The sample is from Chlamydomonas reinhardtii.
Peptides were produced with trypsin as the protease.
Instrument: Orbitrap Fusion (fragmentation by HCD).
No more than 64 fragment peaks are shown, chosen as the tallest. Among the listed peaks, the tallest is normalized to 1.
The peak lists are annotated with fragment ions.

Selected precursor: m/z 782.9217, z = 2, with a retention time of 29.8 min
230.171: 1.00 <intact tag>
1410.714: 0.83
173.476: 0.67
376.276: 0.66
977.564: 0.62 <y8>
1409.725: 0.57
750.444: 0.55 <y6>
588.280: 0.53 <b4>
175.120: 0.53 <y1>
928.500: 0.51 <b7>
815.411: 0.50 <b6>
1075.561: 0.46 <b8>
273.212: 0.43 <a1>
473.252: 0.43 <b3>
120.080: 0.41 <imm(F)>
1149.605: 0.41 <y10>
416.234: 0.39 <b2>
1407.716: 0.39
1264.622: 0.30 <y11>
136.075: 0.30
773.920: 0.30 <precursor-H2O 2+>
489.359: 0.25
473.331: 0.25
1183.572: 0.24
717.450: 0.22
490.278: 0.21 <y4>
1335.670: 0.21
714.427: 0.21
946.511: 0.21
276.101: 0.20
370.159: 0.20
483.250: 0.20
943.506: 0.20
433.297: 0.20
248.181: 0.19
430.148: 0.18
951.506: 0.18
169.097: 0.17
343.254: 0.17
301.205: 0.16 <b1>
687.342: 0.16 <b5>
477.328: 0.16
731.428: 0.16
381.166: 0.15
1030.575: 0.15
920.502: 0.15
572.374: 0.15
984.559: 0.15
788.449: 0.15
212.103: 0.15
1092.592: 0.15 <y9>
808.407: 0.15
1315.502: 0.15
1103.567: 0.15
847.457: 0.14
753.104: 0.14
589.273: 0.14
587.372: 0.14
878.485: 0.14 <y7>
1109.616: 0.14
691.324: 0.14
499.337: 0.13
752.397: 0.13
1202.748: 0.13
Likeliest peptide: (+229.16)-ADGDVQLFPAFR
Reliability: confident, 99%
Also possible: none found
Modified residues: a TMT 6/10/11-plex tag on the N-terminus | Chemical formula: C69[13C]4H110N17[15N]O20 | Intensity explained: 45% | Backbone bonds with an ion: 9 of 11 | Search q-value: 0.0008 | Protein: MI domain-containing protein (CHLRE_12g529950v5, A0A2K3D4R1) | Residues: 371-382 | Organism: Chlamydomonas reinhardtii